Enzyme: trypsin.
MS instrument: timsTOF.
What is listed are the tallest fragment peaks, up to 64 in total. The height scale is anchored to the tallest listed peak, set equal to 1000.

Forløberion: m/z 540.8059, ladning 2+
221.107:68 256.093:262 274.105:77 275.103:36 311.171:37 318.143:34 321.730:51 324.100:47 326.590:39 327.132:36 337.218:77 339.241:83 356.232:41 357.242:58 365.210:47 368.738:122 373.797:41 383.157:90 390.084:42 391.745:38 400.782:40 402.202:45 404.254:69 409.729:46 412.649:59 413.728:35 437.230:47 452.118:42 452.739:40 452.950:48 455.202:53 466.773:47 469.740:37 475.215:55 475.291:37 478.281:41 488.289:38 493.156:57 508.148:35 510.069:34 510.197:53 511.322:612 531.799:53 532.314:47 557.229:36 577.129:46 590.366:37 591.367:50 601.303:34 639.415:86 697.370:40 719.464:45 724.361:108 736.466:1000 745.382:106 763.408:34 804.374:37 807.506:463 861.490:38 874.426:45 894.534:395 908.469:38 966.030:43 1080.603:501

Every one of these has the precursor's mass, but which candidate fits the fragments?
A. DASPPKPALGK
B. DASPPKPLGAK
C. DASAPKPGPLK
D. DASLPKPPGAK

Choose C, DASAPKPGPLK.

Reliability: very high, 99%
Matched peaks: 511.322 (y(5)); 639.415 (y(6)); 736.466 (y(7)); 368.738 (y(7)++); 807.506 (y(8)); 404.254 (y(8)++); 894.534 (y(9)); 274.105 (b(3)); 724.361 (b(8)); 256.093 (b(3)-H2O); 327.132 (b(4)-H2O); 804.374 (b(9)-NH3); 402.202 (b(9)-H2O++); 531.799 (precursor-H2O++); 1080.603 (precursor); 590.366 (PKPGPL internal)